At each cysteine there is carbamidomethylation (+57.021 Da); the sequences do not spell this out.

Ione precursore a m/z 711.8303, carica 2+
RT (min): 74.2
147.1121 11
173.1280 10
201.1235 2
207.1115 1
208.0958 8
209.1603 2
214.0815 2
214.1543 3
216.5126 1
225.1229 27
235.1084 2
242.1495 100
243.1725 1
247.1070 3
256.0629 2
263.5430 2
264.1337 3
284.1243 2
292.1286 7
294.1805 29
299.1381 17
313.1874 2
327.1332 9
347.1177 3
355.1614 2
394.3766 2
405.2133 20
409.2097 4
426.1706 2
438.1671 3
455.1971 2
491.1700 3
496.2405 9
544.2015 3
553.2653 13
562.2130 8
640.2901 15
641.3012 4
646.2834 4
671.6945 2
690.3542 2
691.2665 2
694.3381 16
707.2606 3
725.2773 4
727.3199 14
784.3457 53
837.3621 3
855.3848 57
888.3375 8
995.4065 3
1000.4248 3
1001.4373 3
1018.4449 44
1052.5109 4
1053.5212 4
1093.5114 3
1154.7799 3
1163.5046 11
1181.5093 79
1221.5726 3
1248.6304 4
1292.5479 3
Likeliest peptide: LQYYAGSSGSDFK
Posterior probability: 0.99
Chemical formula: C64H91N15O22
Calculated monoisotopic mass: 1421.6463 Da
Matched intensity: 81%
Bonds covered: 11 of 12
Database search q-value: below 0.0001
Protein: Uncharacterized protein (B9G79_07260, A0A1Z3N7F4)
Protein positions: 527-539
Species: Bdellovibrio bacteriovorus
Order not shown by the fragments: L1-Q2
Identified fragments: 147.1121 is y1 | 207.1115 is int. YA-CO | 214.1543 is a2 | 225.1229 is b2-NH3 | 235.1084 is int. YA | 242.1495 is b2 | 264.1337 is int. QY-CO | 292.1286 is int. QY | 294.1805 is y2 | 299.1381 is int. YY-CO | 327.1332 is int. YY | 347.1177 is int. SGSD | 355.1614 is y7-H2O++ | 405.2133 is b3 | 409.2097 is y3 | 496.2405 is y4 | 553.2653 is y5 | 640.2901 is y6 | 646.2834 is y12-H2O++ | 727.3199 is y7 | 784.3457 is y8 | 837.3621 is y9-H2O | 855.3848 is y9 | 1000.4248 is y10-H2O | 1018.4449 is y10 | 1163.5046 is y11-H2O | 1181.5093 is y11 | 1292.5479 is y12-NH3

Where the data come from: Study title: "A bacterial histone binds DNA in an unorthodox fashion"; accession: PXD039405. Sample conditions: organism: Bdellovibrio bacteriovorus; material: cells; extract: whole cell extract; method: Q Exactive, HCD, 120 min gradient. Protease: trypsin. Fragmentation: HCD.